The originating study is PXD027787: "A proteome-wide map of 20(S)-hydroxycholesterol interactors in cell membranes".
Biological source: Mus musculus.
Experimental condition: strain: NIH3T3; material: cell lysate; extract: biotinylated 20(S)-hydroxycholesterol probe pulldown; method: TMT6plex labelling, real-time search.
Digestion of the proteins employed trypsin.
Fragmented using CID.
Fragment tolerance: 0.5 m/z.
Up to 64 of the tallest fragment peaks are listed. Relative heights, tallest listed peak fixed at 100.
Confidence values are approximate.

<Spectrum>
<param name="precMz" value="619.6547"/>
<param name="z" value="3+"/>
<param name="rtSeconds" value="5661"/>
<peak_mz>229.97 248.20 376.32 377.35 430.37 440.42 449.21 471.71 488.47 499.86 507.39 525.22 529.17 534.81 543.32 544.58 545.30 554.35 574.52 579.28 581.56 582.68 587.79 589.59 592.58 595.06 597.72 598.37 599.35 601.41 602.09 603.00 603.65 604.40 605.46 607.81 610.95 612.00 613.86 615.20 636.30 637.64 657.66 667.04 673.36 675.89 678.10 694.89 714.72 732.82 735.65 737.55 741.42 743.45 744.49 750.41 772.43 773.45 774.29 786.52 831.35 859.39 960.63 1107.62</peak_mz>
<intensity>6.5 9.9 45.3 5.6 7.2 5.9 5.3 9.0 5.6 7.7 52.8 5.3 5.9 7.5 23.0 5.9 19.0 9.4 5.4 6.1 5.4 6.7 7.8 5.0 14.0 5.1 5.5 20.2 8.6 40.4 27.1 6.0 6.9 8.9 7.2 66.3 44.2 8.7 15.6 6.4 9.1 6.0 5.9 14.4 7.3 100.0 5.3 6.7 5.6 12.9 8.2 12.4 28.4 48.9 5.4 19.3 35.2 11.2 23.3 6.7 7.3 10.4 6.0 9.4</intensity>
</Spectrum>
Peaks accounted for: 376.32 is y1, 377.35 is y1 isotope, 430.37 is b7++, 449.21 is y5++, 471.71 is b8-H2O++, 499.86 is y6++, 507.39 is y2, 543.32 is y7++, 545.30 is b9-H2O++, 554.35 is b9++, 598.37 is b4-H2O, 599.35 is b4-H2O isotope, 613.86 is parent-H2O+++, 636.30 is y3, 667.04 is b11-H2O++, 673.36 is b5, 675.89 is b11++, 732.82 is b12-H2O++ or b12-NH3++, 741.42 is b12++, 750.41 is y4, 772.43 is b6, 773.45 is b6 isotope, 859.39 is b7, 960.63 is b8, 1107.62 is b9
Top hit: (+229.16)-ALDSGVSTM(+15.99)NEMK(+229.16)
Probability correct: 0.99
Modifications: a TMT 6/10/11-plex tag on the N-terminus, oxidation on M9 and a TMT 6/10/11-plex tag on K13
Chemical formula: C71[13C]8H135N17[15N]2O27S2
Calculated monoisotopic mass: 1855.9425 Da
Mass error: -0.1 ppm
Protein: Mitochondrial carrier homolog 2 (Mtch2, Q791V5)
Protein positions: 207-219
Protein's organism: Mus musculus
Precursor neutral mass: 1855.942 Da
Termini: one end was not made by the enzyme
Stretches of unproven order: A1-G5